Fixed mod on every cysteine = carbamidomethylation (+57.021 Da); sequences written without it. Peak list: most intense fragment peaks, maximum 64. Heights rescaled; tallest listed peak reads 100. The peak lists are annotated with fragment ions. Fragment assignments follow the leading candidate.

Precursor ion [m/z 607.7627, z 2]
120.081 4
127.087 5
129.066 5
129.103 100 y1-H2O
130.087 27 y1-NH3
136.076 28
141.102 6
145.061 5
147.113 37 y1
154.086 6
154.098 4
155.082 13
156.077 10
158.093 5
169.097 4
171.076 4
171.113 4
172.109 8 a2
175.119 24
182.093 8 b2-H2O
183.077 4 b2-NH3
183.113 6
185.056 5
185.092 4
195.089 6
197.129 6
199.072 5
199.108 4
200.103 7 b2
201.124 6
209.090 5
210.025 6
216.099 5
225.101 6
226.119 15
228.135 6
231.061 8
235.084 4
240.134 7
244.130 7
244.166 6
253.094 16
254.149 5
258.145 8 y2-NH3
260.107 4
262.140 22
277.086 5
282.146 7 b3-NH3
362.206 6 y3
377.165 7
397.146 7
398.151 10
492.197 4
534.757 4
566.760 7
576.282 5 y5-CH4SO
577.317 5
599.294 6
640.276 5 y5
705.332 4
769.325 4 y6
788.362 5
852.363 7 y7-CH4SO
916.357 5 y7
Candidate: QAVM(ox)EMM(ox)SQK
P(correct): 50%
Lower-ranked matches: QAVM(ox)EM(ox)MSQK, probability 45%
The fragments leave the site open.
Source protein: Prefoldin subunit 5 (PFDN5, Q99471) | Protein positions: 129-138 | Organism: Homo sapiens | Observed mass: 1213.511 Da

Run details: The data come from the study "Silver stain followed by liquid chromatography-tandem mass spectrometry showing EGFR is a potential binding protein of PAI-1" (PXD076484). The sample analysed here came from Homo sapiens. The sample: strain: Panc-1; material: pancreatic ductal adenocarcinoma cells; treatment: pull-down with bait Flag-PAI-1; extract: anti-Flag immunoprecipitate. The protease used was trypsin. Fragmentation: HCD; instrument: Q Exactive Plus.